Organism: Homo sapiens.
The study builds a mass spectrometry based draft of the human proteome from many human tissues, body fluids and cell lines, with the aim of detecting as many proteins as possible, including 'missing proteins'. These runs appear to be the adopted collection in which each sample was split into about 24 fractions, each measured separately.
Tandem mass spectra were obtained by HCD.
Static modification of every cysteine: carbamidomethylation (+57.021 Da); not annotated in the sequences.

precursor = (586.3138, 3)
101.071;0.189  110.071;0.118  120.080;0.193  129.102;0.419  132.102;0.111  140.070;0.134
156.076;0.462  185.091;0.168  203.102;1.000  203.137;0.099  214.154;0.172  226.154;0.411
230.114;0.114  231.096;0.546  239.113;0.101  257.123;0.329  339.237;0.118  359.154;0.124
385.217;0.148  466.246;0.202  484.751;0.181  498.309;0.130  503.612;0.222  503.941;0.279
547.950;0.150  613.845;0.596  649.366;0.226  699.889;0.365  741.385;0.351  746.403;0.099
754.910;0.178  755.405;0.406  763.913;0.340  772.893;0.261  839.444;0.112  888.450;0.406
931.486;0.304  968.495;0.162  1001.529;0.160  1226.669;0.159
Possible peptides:
  TEQTAPKIFGGEIKTH, probability 0.99
Mods: none
Theoretical neutral mass: 1755.9155 Da
Organism: Homo sapiens
Order not fixed by the main ion series: T1-E2, P6-K7, G10-I13
Annotation: 156.076 = y1 | 257.123 = y2 | 385.217 = y3 | 741.385 = y7 | 888.450 = y8 | 1001.529 = y9 | 1226.669 = y11 | 613.845 = y11^2 | 649.366 = y12^2 | 699.889 = y13^2 | 763.913 = y14^2 | 231.096 = b2 | 359.154 = b3 | 239.113 = y2-H2O | 754.910 = y14-H2O^2 | 755.405 = y14-NH3^2 | 203.102 = a2 | 226.154 = internal PK | 230.114 = internal QT | 339.237 = internal PKI | 101.071 = immonium Q | 110.071 = immonium H | 120.080 = immonium F